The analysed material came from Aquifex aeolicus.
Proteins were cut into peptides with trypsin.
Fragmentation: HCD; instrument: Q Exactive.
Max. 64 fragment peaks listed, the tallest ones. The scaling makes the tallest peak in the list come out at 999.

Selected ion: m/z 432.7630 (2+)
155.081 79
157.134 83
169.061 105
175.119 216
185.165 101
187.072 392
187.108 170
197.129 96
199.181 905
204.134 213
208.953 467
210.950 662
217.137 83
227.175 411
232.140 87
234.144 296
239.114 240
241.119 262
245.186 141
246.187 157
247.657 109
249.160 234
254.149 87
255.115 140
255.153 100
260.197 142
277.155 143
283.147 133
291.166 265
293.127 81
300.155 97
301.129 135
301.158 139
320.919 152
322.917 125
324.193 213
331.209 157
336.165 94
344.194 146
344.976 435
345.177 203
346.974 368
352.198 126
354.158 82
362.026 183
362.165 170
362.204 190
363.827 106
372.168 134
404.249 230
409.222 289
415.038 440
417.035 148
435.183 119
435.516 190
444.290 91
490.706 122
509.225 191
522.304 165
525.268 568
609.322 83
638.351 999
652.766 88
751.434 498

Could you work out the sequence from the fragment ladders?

The precursor at m/z 432.7630, charge 2+, has a neutral mass of 863.511 Da.

Start at 19.018 (water plus a proton) and follow the y series from the C-terminus:
y2 234.144: +215.126 = possibly K + S
y3 362.204: +128.060 = Q
y4 525.268: +163.064 = Y
y5 638.351: +113.083 = L/I
y6 751.434: +113.083 = L/I
Step from the final y ion to the whole peptide (MH+): 113.08 = L/I

Reading, N- to C-terminus: LLLYQ[gap 215.126] (unresolved stretches are given as masses). L = Leu or Ile.

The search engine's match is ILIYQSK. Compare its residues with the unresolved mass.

- SK: calculated 215.127, observed 215.126
Peptide mass: 863.512 Da (calculated).

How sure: 99%
Peak labels: 199.181 [a2], 227.175 [b2], 234.144 [y2], 344.194 [y3-H2O], 345.177 [y3-NH3], 362.204 [y3], 525.268 [y4], 638.351 [y5], 751.434 [y6]